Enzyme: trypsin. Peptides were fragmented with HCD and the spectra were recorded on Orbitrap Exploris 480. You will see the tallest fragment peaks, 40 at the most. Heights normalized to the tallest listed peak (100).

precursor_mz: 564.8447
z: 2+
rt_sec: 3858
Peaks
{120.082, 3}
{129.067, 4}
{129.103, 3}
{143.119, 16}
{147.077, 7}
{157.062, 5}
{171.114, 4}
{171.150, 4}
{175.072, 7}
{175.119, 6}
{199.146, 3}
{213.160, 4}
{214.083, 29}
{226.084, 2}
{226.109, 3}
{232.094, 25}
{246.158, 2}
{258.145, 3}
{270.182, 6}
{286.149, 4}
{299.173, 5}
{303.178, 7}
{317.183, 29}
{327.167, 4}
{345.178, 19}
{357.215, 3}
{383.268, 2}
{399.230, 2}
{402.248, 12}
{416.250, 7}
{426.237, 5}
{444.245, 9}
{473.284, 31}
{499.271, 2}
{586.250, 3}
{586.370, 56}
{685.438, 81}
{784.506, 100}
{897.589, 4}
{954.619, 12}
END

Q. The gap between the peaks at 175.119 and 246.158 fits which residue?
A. Gap: 71.039 | Match: alanine (A) | Residue mass: 71.037

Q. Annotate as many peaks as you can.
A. 175.119 -> y(1), 246.158 -> y(2), 303.178 -> y(3), 402.248 -> y(4), 473.284 -> y(5), 586.370 -> y(6), 685.438 -> y(7), 784.506 -> y(8), 897.589 -> y(9), 954.619 -> y(10), 175.072 -> b(2), 232.094 -> b(3), 345.178 -> b(4), 444.245 -> b(5), 286.149 -> y(3)-NH3, 157.062 -> b(2)-H2O, 214.083 -> b(3)-H2O, 327.167 -> b(4)-H2O, 426.237 -> b(5)-H2O, 147.077 -> a(2), 317.183 -> a(4), 416.250 -> a(5), 129.067 -> GA internal, 143.119 -> GI-CO internal, 171.114 -> GI internal, 171.150 -> VV-CO internal, 199.146 -> VV internal, 213.160 -> IV internal, 258.145 -> SGI internal, 270.182 -> GIV internal, 299.173 -> AVGA internal, 357.215 -> SGIV internal, 383.268 -> VVLA internal

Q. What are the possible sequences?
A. SSGIVVLAVGAR - firm

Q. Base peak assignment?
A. Peak at m/z 784.506, assigned y(8): the last 8 residues (VVLAVGAR), charge 1+.

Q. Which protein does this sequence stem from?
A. Collagen alpha-3(VI) chain isoform X2 (COL6A3, A0A6J0UD58, Pogona vitticeps), residues 573 to 584.

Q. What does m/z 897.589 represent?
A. m/z 897.589 is labelled y(9), which refers to the last 9 residues (IVVLAVGAR), charge 1+.